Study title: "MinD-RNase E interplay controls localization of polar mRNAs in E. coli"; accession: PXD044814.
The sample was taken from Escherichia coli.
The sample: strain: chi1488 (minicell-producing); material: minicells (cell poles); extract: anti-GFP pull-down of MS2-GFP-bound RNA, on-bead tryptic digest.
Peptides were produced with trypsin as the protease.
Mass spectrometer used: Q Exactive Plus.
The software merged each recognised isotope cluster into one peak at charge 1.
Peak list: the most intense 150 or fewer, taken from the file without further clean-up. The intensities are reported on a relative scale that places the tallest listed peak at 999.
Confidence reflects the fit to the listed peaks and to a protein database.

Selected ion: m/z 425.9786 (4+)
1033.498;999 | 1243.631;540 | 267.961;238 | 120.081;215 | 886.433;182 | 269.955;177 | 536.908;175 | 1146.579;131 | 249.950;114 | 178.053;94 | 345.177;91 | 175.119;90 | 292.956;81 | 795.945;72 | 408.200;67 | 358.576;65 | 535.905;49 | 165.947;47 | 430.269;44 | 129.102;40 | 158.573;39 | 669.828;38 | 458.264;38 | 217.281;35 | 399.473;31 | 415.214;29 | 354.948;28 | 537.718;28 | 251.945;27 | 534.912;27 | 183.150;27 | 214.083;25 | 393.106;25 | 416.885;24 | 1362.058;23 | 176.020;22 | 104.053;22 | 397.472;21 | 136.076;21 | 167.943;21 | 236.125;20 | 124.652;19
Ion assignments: y1 (175.119), y6²⁺ (408.200), y7 (886.433), y8 (1033.498), y9 (1146.579), y10 (1243.631), y10³⁺ (415.214), b4 (345.177), b5 (458.264), a5 (430.269), immonium M (104.053), immonium F (120.081)
Proposed peptide: ISSGLPIFAMSRHER
P(correct): 99%
Modifications: none; Calculated mass: 1699.8828 Da; Share of listed intensity explained: 60%; Bond coverage: 7 of 14; Protein: Pyruvate kinase II (pykA, P21599); Residues: 398-412; Neutral mass: 1699.885 Da